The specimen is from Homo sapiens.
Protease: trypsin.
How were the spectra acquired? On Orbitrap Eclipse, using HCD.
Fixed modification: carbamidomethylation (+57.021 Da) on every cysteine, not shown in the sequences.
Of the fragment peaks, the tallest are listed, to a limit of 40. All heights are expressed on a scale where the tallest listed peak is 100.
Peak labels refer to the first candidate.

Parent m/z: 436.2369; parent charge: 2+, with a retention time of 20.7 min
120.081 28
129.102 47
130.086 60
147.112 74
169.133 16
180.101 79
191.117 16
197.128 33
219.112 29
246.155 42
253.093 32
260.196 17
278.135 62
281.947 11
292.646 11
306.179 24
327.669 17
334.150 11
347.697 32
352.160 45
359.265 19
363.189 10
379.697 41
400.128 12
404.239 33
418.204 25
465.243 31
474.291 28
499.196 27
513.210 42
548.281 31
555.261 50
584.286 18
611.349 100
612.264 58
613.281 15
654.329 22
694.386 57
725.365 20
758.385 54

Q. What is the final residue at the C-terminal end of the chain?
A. It is lysine (K).

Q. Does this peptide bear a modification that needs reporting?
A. The answer is yes: oxidation on M2.

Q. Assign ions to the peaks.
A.
147.11 y1 +K
260.20 y2 +I
359.27 y3 +V
474.29 y4 +D
611.35 y5 +H
306.18 y5++
758.39 y6 +M(ox)
379.70 y6++
513.21 b4
725.37 b6 +VI
363.19 b6++
129.10 y1-H2O
130.09 y1-NH3
694.39 y6-CH4SO
347.70 y6-CH4SO++
197.13 b2-CH4SO
548.28 b5-CH4SO
404.24 precursor-CH4SO++
352.16 internal HDV
400.13 internal M(ox)HD
465.24 internal HDVI
499.20 internal M(ox)HDV

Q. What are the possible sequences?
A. IM(ox)HDVIK
Match probability: 99%

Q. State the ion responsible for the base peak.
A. m/z 611.349 is due to y5, that is, the last 5 residues (HDVIK), charge 1+.